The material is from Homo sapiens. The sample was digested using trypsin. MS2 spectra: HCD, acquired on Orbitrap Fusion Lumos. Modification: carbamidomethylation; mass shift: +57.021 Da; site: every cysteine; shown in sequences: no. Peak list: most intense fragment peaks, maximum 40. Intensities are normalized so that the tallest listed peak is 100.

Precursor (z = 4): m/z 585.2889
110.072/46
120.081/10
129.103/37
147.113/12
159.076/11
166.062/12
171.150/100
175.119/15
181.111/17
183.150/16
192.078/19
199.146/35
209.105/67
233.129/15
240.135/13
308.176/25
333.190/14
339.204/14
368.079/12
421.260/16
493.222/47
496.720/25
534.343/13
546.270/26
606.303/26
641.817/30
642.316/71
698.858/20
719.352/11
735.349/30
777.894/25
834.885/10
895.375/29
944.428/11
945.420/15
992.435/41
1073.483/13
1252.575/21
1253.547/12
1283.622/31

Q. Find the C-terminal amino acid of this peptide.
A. Arginine, R.

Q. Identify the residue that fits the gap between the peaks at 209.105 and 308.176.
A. The difference is 99.071, which corresponds to valine (V), residue mass 99.068.

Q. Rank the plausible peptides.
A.
#1 AHVLIHTGEKPYPCEICGTR, probability 99%

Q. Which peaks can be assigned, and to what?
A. 209.11 b2, 493.22 y4, 110.07 imm. H, 992.44 y8, 735.35 y6, 895.38 y7, 606.30 y5, 496.72 y8²⁺, 308.18 b3, 181.11 a2, 421.26 b4, 175.12 y1, 333.19 y3, 534.34 b5, 159.08 int(TG)

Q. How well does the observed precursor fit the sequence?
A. m/z calculated: 585.2912. Resulting error: -4.0 ppm.

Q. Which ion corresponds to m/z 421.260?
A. The annotation at m/z 421.260 is b4, which stands for the first 4 residues (AHVL), charge 1+.

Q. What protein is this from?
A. B-cell lymphoma 6 protein (BCL6, P41182), residues 619 to 638.